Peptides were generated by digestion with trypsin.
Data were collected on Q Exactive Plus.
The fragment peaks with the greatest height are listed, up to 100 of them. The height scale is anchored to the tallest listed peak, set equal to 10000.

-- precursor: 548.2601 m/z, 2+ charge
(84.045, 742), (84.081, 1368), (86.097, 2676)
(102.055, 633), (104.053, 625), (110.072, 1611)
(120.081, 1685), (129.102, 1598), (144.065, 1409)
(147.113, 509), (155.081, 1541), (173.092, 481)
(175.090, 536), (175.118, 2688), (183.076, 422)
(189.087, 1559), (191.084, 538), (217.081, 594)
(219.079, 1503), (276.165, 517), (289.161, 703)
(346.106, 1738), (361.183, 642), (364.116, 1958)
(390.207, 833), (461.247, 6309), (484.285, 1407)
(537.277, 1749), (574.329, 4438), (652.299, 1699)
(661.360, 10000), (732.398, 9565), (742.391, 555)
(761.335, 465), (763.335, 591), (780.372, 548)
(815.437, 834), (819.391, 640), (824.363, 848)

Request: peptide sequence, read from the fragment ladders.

Precursor record: m/z 548.2601 | charge 2+ | neutral mass 1094.506 Da.

y series read C-terminus first; origin at water plus a proton (19.018):
y1 175.118: +156.100 = R
y2 276.165: +101.047 = T
y4 461.247: +185.082 = a gap (could be A + N, or G + Q, in either order)
y5 574.329: +113.082 = L/I
y6 661.360: +87.031 = S
y7 732.398: +71.038 = A
Last y -> MH+ (whole peptide): 363.11 = a gap, not read here

The b-ion series, read from the N-terminus, with a start of 1.007 (one proton):
b2 217.081: +216.074 = a gap (could be D + T, or E + S, in either order)
b3 364.116: +147.035 = M(+15.99)

So far the sequence reads [216.074]M[+15.9949]ASL[185.082]TR, with masses in place of the unread parts. I and L are not distinguished.

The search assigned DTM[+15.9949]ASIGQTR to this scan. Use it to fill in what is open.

Gap 216.074 -> DT (216.075)
Gap 185.082 -> GQ (185.080)
Its calculated mass is 1094.503 Da, and the precursor gives 1094.506.

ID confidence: secure
Peak annotations:
175.118  y1
276.165  y2
461.247  y4
574.329  y5
661.360  y6
732.398  y7
217.081  b2
364.116  b3
815.437  y8-CH4SO
346.106  b3-H2O
189.087  a2
191.084  internal-M[+15.9949]A-CO
219.079  internal-M[+15.9949]A
84.045  Imm-Q-NH3
86.097  Imm-L/I
104.053  Imm-M